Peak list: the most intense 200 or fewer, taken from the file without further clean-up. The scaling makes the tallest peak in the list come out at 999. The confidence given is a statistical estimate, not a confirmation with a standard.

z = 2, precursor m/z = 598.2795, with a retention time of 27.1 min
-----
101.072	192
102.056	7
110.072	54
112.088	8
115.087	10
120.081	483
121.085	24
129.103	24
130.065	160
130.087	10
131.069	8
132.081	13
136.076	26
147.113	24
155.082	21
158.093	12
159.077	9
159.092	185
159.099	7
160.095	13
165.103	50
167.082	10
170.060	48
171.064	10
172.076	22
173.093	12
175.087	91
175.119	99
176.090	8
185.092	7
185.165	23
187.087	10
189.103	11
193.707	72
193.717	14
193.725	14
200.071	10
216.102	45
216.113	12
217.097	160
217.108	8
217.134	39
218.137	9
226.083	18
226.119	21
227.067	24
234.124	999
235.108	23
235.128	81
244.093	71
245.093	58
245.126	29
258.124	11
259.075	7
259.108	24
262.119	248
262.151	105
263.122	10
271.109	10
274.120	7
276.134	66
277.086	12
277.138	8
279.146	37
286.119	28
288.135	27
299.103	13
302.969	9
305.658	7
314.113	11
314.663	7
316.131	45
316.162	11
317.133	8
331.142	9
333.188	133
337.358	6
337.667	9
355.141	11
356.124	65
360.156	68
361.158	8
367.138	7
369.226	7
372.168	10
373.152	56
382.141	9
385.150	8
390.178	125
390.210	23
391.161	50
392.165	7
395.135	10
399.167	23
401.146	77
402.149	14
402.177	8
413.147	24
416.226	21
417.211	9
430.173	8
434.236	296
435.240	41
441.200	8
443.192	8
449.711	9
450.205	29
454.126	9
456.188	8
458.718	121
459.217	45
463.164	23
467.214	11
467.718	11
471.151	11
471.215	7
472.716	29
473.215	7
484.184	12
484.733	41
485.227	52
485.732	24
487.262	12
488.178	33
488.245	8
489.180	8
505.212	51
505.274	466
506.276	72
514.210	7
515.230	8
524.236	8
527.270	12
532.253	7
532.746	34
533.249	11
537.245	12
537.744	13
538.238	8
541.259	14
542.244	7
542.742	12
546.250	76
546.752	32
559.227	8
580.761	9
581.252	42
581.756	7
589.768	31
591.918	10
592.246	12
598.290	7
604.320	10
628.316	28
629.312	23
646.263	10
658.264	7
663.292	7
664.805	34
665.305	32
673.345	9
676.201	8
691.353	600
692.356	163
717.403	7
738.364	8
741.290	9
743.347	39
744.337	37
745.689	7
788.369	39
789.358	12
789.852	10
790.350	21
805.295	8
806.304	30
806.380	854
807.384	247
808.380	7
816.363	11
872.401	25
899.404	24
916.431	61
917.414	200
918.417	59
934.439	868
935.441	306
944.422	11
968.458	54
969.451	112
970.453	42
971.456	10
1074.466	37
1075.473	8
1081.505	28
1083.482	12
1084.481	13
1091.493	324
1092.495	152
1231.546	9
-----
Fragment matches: 175.119 is y1; 262.151 is y2; 333.188 is y3; 434.236 is y4; 505.274 is y5; 691.353 is y6; 806.380 is y7; 934.439 is y8; 1081.505 is y9; 541.259 is y9++; 262.119 is b2; 390.178 is b3; 158.093 is y1-NH3; 245.126 is y2-NH3; 316.162 is y3-NH3; 416.226 is y4-H2O; 417.211 is y4-NH3; 487.262 is y5-H2O; 488.245 is y5-NH3; 673.345 is y6-H2O; 337.667 is y6-NH3++; 788.369 is y7-H2O; 789.358 is y7-NH3; 916.431 is y8-H2O; 917.414 is y8-NH3; 458.718 is y8-H2O++; 532.253 is y9-H2O++; 532.746 is y9-NH3++; 245.093 is b2-NH3; 372.168 is b3-H2O; 373.152 is b3-NH3; 488.178 is b4-NH3; 234.124 is a2; 589.768 is parent-NH3++; 155.082 is internal AT-H2O; 159.077 is internal AS; 173.093 is internal AT; 244.093 is internal QD; 258.124 is internal WA; 276.134 is internal FQ; 391.161 is internal FQD; 430.173 is internal QDW; 101.072 is imm Q; 112.088 is imm R-NH3; 120.081 is imm F; 159.092 is imm W; 121.085 is imm F 13C; 160.095 is imm W 13C; 235.128 is a2 13C; 263.122 is b2 13C; 277.138 is internal FQ 13C; 392.165 is internal FQD 13C; 435.240 is y4 13C; 459.217 is y8-H2O++ 13C; 489.180 is b4-NH3 13C; 506.276 is y5 13C; 533.249 is y9-NH3++ 13C; 692.356 is y6 13C; 807.384 is y7 13C; 918.417 is y8-NH3 13C; 935.441 is y8 13C
Proposed peptide: NFQDWATASR, 0.99
Formula: C52H74N16O17
Theoretical neutral mass: 1194.5418 Da
Precursor mass error: +2.2 ppm
Matched intensity: 69%
Protein: Corticosteroid-binding globulin (SERPINA6, P08185)
Measured neutral mass: 1194.544 Da
Order not shown by the fragments: none

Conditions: Source species: Homo sapiens. Experimental condition: material: blood plasma. The spectra were recorded with HCD fragmentation.